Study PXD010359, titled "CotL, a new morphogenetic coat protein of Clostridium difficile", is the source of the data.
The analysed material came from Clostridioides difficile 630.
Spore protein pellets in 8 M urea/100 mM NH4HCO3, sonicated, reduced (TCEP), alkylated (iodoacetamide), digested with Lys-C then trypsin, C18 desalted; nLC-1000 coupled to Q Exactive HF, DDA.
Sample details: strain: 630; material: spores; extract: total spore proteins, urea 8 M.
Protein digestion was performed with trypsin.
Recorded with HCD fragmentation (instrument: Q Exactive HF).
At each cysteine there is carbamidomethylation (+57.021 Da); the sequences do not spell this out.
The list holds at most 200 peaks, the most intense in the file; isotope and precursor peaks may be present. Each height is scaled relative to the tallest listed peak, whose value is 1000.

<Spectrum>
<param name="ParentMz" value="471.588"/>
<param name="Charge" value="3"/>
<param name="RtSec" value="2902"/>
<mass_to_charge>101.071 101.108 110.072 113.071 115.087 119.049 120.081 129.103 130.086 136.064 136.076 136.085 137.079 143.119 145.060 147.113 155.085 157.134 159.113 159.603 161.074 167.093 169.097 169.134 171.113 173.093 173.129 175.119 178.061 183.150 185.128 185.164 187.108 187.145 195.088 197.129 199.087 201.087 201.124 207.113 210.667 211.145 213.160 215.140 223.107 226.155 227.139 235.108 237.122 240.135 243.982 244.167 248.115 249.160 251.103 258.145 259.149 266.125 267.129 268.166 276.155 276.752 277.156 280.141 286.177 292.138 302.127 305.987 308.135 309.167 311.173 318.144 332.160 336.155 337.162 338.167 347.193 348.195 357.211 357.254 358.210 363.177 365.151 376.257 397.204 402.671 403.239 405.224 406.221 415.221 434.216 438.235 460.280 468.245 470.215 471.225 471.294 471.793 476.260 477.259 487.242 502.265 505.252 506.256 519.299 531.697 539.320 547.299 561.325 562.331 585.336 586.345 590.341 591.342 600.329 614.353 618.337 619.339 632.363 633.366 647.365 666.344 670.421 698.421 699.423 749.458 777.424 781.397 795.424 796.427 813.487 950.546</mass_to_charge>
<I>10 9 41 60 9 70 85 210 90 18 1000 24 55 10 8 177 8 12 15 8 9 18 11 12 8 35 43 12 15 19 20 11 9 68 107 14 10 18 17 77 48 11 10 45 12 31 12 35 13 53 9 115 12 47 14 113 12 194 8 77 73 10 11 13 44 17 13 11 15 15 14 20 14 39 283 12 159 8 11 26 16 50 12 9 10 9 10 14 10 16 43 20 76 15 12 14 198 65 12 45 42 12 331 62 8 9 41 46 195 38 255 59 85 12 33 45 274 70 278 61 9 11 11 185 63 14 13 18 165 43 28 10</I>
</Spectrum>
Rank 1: GHAAPALYATLAEK (confidence 0.99)
Modifications: none; Formula: C64H101N17O19; Calculated mass: 1411.7460 Da; Bonds covered: 12 of 13; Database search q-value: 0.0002; Measured neutral mass: 1411.742 Da; Residues whose order the peaks leave open: G1-H2
Ion assignments: imm. K (101.11), imm. H (110.07), y1-18 (129.10), y1-17 (130.09), imm. Y (136.08), imm. Y isotope (137.08), y1 (147.11), internal AL-28 (157.13), a2 (167.09), internal AP (169.10), internal AT (173.09), internal AL (185.13), internal TL-28 (187.15), b2 (195.09), internal TL-18 (197.13), internal AE (201.09), internal YA-28 (207.11), internal TL (215.14), internal YA (235.11), internal AAP (240.14), b3-18 (248.12), internal LY-28 (249.16), y2-18 (258.15), y2-18 isotope (259.15), b3 (266.13), b3 isotope (267.13), internal ATL-18 (268.17), y2 (276.16), internal LY (277.16), internal HAA (280.14), internal ATL (286.18), a4 (309.17), internal AAPA (311.17), internal YAT-18 (318.14), internal YAT (336.16), b4 (337.16), b4 isotope (338.17), y3 (347.19), internal ALY (348.20), internal ATLA (357.21), a5 (406.22), internal TLAE (415.22), b5 (434.22), y4 (460.28), b10-18(2+) (468.25), a6 (477.26), b6-18 (487.24), b6 (505.25), b6 isotope (506.26), y5 (561.33), y5 isotope (562.33), a7 (590.34), a7 isotope (591.34), b7-18 (600.33), y6-18 (614.35), b7 (618.34), b7 isotope (619.34), y6 (632.36), y6 isotope (633.37), b8 (781.40), y7 (795.42), y7 isotope (796.43)